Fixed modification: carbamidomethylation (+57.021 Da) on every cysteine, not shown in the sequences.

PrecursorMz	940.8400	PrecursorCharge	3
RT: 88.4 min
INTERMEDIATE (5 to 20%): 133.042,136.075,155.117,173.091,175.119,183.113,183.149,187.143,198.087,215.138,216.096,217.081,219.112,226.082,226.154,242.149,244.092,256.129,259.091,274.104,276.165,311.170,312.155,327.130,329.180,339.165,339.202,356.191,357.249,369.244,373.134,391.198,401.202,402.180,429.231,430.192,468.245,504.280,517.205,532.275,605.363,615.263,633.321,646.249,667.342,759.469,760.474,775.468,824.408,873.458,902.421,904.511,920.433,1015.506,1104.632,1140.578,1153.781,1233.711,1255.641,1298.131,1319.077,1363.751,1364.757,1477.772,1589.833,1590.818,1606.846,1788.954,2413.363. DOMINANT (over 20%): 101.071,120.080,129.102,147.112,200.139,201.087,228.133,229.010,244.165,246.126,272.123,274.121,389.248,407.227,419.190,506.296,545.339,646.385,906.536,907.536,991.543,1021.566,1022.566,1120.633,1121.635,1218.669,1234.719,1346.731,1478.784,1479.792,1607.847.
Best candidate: AEAFLTADTILNTLQNISEGLVVYPK (99%)
Modified residues: none
Molecular formula: C128H206N30O41
Mass error: +0.9 ppm
Intensity explained: 39%
Bonds covered: 17 of 25
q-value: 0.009
Source protein: Adenylosuccinate lyase (ADSL, P30566)
Residues: 342-367
Taxon: Homo sapiens
Cleavage: one end was not made by the enzyme
Peak labels: 101.071 -> Q immonium | 120.080 -> F immonium | 129.102 -> y1-H2O | 136.075 -> Y immonium | 147.112 -> y1 | 173.091 -> a2 | 201.087 -> b2 | 226.154 -> y2-H2O | 244.165 -> y2 | 272.123 -> b3 | 274.104 -> int SEG | 311.170 -> int LNT-H2O | 329.180 -> int LNT | 356.191 -> int LQN | 391.198 -> a4 | 401.202 -> int LTAD | 407.227 -> y3 | 419.190 -> b4 | 504.280 -> a5 | 506.296 -> y4 | 532.275 -> b5 | 605.363 -> y5 | 633.321 -> b6 | 775.468 -> y7 | 902.421 -> b9-H2O | 904.511 -> y8 | 920.433 -> b9 | 991.543 -> y9 | 1015.506 -> b10-H2O | 1104.632 -> y10 | 1218.669 -> y11 | 1346.731 -> y12

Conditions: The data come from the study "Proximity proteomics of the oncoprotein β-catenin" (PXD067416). Sample species: Homo sapiens. Sample details: strain: HEK293T; material: cells, streptavidin pull-down of biotinylated proteins; treatment: biotin; dose: 500 µM biotin; time: 3 h biotin labelling; medium: DMEM with 10% fetal bovine serum. The protease here was trypsin. Note that the data were acquired on LTQ Orbitrap Velos with HCD fragmentation.